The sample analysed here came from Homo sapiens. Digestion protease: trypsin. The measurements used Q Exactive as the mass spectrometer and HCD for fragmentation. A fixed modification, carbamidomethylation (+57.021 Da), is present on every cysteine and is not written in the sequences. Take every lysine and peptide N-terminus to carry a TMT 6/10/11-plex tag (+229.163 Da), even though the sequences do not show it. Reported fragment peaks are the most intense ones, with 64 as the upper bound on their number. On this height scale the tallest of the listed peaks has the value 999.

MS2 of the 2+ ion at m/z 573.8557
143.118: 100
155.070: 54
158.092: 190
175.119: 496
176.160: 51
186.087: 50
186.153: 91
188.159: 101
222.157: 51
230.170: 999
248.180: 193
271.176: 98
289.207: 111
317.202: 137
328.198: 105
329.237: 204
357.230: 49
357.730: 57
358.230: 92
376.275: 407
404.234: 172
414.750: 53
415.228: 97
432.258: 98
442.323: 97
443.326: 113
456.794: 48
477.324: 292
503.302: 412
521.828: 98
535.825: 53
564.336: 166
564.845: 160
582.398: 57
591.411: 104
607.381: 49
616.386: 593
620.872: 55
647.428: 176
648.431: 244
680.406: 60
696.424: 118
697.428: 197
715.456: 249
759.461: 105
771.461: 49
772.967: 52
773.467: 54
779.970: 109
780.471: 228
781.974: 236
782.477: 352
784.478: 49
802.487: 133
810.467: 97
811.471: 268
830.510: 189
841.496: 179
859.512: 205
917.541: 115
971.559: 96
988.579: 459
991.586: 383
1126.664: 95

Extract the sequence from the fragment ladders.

The precursor m/z of 573.8557 at charge 2+ translates to a neutral mass of 1145.697 Da.

The y ions, taken from the C-terminus, build up from water plus a proton (19.018):
y1 175.119: +156.101 = R
y? 432.258: +257.139 = a gap, perhaps R + T
y? 830.510: +398.252 = an unread stretch
Whole peptide (MH+) minus the last y ion: 316.19 = S with the terminal +229.16

b ions read from the N-terminal end; the starting point is a proton (1.007):
b1 317.202: +316.195 = S with the terminal +229.16
b2 404.234: +87.032 = S
b3 503.302: +99.068 = V
b4 616.386: +113.084 = L/I
b5 715.456: +99.070 = V
b6 802.487: +87.031 = S
b7 859.512: +57.025 = G
Gap from the last b ion to MH+ - H2O: 269.18 = a gap, perhaps L/I + R

Between the cleavages of b 859.512 and y 175.119, by the precursor mass: 113.08 = L/I

The sequence assigned to this spectrum is SSVLVSGLR, and its computed mass is 1145.697 Da. The ladders do not distinguish L from I.

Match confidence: near certain, 99%
Marked peaks:
m/z 158.092: y1-NH3
m/z 175.119: y1
m/z 230.170: whole tag
m/z 271.176: y2-NH3
m/z 289.207: a1
m/z 317.202: b1
m/z 328.198: y3-NH3
m/z 404.234: b2
m/z 415.228: y4-NH3
m/z 432.258: y4
m/z 503.302: b3
m/z 564.845: precursor-H2O++
m/z 616.386: b4
m/z 715.456: b5
m/z 784.478: b6-H2O
m/z 802.487: b6
m/z 830.510: y8
m/z 841.496: b7-H2O
m/z 859.512: b7